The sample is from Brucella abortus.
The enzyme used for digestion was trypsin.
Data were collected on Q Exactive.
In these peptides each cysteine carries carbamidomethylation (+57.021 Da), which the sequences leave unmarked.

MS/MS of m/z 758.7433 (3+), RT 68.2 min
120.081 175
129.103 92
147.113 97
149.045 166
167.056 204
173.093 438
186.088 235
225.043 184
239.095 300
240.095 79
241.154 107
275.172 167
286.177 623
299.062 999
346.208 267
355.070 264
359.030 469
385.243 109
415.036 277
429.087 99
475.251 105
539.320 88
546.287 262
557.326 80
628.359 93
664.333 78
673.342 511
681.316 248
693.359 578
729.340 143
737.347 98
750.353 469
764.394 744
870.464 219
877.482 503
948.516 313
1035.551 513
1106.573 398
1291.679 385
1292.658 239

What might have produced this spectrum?
TALVTAAGQGIGQASALAFAEAGAK [99%]

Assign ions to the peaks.
m/z 120.081: immonium F
m/z 129.103: y1-H2O
m/z 147.113: y1
m/z 173.093: b2
m/z 186.088: internal-GQ
m/z 275.172: y3
m/z 286.177: b3
m/z 346.208: y4
m/z 385.243: b4
m/z 475.251: y5
m/z 539.320: b6-H2O
m/z 546.287: y6
m/z 557.326: b6
m/z 628.359: b7
m/z 693.359: y7
m/z 764.394: y8
m/z 870.464: b10
m/z 877.482: y9
m/z 948.516: y10
m/z 1035.551: y11
m/z 1106.573: y12
m/z 1291.679: y14

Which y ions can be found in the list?
y1, y3, y4, y5, y6, y7, y8, y9, y10, y11, y12 and y14.

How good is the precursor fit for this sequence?
Error in ppm: +2.9 (calculated m/z 758.7411).